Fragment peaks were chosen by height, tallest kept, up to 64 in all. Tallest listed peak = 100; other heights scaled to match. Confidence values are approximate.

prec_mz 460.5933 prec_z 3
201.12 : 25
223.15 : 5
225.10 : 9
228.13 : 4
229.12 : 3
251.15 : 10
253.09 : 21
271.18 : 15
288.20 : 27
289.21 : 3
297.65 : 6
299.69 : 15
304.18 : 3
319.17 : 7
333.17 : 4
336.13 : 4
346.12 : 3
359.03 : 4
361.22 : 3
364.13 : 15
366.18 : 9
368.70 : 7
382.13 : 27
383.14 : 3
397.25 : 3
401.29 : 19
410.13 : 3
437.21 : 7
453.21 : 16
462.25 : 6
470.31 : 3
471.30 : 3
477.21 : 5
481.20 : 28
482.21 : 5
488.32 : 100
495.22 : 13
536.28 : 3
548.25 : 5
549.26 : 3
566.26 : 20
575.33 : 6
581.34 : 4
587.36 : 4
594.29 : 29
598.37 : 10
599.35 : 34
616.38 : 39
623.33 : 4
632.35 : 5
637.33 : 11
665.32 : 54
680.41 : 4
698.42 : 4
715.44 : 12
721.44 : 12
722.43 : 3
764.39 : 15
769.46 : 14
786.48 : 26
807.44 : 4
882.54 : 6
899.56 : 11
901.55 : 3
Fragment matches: y2 +IR = 288.20, y3 +L = 401.29, y4 +S = 488.32, y5 +Q = 616.38, y6 +V = 715.44, y7 +A = 786.48, y8 +L = 899.56, b2 +VE = 229.12, b4 +DH = 481.20, b5 +L = 594.29, b5++ = 297.65, b6 +A = 665.32, b6++ = 333.17, b7 +V = 764.39, y2-NH3 = 271.18, y4-H2O = 470.31, y4-NH3 = 471.30, y5-H2O = 598.37, y5-NH3 = 599.35, y5-H2O++ = 299.69, y6-NH3 = 698.42, y7-NH3 = 769.46, y8-NH3 = 882.54, y11-NH3++ = 632.35, a2 = 201.12, a4 = 453.21, a6 = 637.33, int. HL = 251.15, int. EDHL = 495.22
Proposed peptide: VEDHLAVQSLIR
Probability correct: 0.99
Explained intensity: 71%; Order not fixed by the main ion series: V1-E2, D3-H4, I11-R12

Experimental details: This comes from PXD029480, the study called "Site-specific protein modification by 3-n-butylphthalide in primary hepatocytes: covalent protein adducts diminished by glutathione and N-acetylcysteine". Organism of origin: Rattus norvegicus. Cleaved with trypsin. Instrument of acquisition: Q Exactive HF-X.